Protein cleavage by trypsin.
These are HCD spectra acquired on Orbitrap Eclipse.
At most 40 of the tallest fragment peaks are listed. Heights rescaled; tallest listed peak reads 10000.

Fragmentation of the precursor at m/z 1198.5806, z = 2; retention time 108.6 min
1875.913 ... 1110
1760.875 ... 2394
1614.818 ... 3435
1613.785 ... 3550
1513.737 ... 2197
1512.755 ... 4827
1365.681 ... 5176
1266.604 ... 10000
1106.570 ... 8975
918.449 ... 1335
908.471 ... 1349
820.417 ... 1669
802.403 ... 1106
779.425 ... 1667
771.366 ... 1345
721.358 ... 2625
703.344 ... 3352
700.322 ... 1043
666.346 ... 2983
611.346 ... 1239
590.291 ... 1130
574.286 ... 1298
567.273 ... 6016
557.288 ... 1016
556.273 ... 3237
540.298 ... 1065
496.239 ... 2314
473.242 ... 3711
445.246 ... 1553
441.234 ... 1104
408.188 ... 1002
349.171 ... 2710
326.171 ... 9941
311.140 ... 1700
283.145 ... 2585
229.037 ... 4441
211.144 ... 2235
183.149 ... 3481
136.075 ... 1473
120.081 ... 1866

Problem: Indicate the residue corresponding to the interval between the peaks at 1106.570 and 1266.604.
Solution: The gap equals 160.034 and corresponds to cysteine (C) with carbamidomethylation, which has a residue mass of 160.031.

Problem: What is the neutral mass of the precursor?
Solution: First m/z − 1.00728, then × 2: 2395.147 Da.

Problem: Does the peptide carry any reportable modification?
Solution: Reportable modification: yes; carbamidomethylation on C10.

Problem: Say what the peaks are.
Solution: 349.171 -> y3 +SDK, 496.239 -> y4 +F, 567.273 -> y5 +A, 666.346 -> y6 +V, 779.425 -> y7 +I, 908.471 -> y8 +E, 1106.570 -> y10 +PT, 1266.604 -> y11 +C(cam), 1365.681 -> y12 +V, 1512.755 -> y13 +F, 1613.785 -> y14 +T, 1760.875 -> y15 +F, 1875.913 -> y16 +D, 311.140 -> b2 +FY, 408.188 -> b3 +P, 283.145 -> a2, 183.149 -> int. PL-CO, 211.144 -> int. PL, 326.171 -> int. PLD, 441.234 -> int. PTEI, 473.242 -> int. PLDF, 574.286 -> int. PLDFT, 721.358 -> int. PLDFTF, 120.081 -> Imm-F, 136.075 -> Imm-Y

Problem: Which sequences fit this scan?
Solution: FYPLDFTFVC(cam)PTEIVAFSDK
Confidence in the match: near certain

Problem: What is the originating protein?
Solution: Thioredoxin-dependent peroxide reductase, mitochondrial (PRDX3, P30048), residues 99 to 118.

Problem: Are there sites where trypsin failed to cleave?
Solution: None.